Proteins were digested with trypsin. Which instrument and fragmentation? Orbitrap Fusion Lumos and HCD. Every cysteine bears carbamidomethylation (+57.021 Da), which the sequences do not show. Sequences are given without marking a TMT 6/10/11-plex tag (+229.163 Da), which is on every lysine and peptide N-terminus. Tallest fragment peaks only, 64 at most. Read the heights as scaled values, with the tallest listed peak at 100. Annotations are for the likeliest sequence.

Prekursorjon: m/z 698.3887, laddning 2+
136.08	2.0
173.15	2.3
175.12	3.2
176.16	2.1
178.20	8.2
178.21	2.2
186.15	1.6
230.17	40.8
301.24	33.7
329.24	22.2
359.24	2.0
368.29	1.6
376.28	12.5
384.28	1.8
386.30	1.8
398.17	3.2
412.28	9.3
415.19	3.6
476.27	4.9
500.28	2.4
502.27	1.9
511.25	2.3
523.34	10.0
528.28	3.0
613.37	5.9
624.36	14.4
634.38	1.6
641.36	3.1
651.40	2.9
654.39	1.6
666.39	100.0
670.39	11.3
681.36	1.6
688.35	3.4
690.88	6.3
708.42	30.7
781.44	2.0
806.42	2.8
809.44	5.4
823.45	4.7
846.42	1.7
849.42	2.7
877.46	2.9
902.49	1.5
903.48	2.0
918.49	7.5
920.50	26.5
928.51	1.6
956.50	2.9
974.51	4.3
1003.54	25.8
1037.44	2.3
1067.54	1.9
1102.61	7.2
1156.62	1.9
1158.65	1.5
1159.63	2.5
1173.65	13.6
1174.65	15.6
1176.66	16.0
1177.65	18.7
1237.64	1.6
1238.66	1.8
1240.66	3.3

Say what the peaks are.
230.17 -> cleaved tag; 301.24 -> a1; 329.24 -> b1; 376.28 -> y1; 398.17 -> int. PDGQ; 412.28 -> b2-CH4SO; 476.27 -> b2; 523.34 -> y2; 624.36 -> b4-CH4SO; 634.38 -> y3-NH3; 651.40 -> y3; 666.39 -> precursor-CH4SO^2; 688.35 -> b4; 708.42 -> y4; 806.42 -> y5-NH3; 809.44 -> b6-CH4SO; 823.45 -> y5; 902.49 -> y6-H2O; 903.48 -> y6-NH3; 920.50 -> y6; 956.50 -> b7-CH4SO; 1003.54 -> y7-CH4SO; 1067.54 -> y7

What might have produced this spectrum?
  VM[+15.9949]PDGQFK (0.99)

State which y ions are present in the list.
y1, y2, y3, y4, y5, y6 and y7.

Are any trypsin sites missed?
No missed cleavages.